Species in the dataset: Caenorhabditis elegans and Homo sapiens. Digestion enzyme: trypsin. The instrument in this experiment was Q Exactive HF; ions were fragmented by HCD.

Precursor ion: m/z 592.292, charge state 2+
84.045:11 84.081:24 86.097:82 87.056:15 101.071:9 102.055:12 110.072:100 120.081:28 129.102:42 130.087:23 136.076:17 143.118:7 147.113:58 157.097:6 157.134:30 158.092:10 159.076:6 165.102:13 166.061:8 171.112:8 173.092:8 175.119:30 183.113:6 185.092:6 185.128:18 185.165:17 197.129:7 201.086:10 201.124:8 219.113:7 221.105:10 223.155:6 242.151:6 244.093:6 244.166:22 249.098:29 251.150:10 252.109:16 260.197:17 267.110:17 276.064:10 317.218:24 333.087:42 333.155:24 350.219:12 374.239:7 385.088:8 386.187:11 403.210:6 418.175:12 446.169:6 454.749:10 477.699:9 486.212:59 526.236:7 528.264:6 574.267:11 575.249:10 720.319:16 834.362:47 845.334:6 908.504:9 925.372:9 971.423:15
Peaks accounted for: imm(H) 110.072, imm(L/I) 86.097, y8++ 486.212, y7 834.362, y1 175.119, a2 185.165, y6 720.319, y8 971.423, imm(N) 87.056, imm(E) 102.055, b3 350.219, imm(E-H2O) 84.045, y3-NH3 386.187, y1-NH3 158.092, y8-NH3++ 477.699, y3 403.210
Candidate: VIHNEGMPMR (98%)
PTMs: none
Molecular formula: C49H82N16O14S2
Intensity explained: 40%
Bonds covered: 5 of 9
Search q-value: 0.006
Protein: DNaJ domain (Prokaryotic heat shock protein) (dnj-12, O45502)
Protein positions: 304-313
Residues whose order the peaks leave open: V1-I2, E5-M7, P8-M9